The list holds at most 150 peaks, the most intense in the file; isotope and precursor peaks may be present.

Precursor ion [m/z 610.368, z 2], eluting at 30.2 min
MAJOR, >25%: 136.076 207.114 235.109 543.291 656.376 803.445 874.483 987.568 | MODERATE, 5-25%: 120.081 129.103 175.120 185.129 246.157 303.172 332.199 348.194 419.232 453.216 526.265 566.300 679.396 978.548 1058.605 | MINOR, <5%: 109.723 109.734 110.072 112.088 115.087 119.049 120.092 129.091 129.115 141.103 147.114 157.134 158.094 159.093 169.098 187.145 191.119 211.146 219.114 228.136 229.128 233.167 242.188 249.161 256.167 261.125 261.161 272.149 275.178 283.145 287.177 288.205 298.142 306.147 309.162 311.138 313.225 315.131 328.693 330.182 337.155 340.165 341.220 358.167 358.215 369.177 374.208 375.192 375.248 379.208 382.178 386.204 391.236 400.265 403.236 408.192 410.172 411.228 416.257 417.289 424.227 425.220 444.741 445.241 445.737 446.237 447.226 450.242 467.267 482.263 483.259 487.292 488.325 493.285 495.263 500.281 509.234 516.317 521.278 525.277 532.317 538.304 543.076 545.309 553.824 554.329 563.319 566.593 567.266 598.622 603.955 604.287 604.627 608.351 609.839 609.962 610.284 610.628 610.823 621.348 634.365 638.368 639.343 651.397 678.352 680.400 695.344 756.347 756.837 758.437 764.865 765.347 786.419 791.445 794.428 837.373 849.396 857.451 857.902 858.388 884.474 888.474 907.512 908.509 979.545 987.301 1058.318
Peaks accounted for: y1 (175.120) | y5 (679.396) | y6 (794.428) | y7 (907.512) | y8 (978.548) | y9 2+ (553.824) | b2 (242.188) | b3 (313.225) | y1-NH3 (158.094) | y9-NH3 2+ (545.309) | immonium R-NH3 (112.088) | immonium F (120.081) | immonium R (129.115) | y9 2+ 13C (554.329) | y5 13C (680.400) | y7 13C (908.509) | y8 13C (979.545)
Sequences that fit:
* IKALDPLFFR, very likely, 90%
Theoretical neutral mass: 1218.7125 Da | Matched intensity: 7% | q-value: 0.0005 | Protein: CRISPR-associated protein, Cmr3 (DEACI_0432, A0A8S0Y4A1) | Taxon: Acididesulfobacillus acetoxydans | Precursor neutral mass: 1218.721 Da | Order not shown by the fragments: P6-F9
Likely co-fragmented peptide: YALAFIPAEAR, charge 2, m/z 611.34; its peaks: b2 (235.109) | y2 (246.157) | b3 (348.194) | b4 (419.232) | y4 (446.237) | y5 (543.291) | b5 (566.300) | y6 (656.376) | y7 (803.445) | y8 (874.483) | y9 (987.568) | y10 (1058.605)

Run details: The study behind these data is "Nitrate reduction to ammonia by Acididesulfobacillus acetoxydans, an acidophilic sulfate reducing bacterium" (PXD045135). This one is from Acididesulfobacillus acetoxydans. Recorded for this sample: strain: DSM 29876; material: cells; medium: anoxic basal medium with glycerol and yeast extract; time: mid-exponential phase; treatment: sulfate as electron acceptor (20 mM sulfate). Protein cleavage by trypsin. The measurements used Orbitrap Exploris 480 as the mass spectrometer and HCD for fragmentation.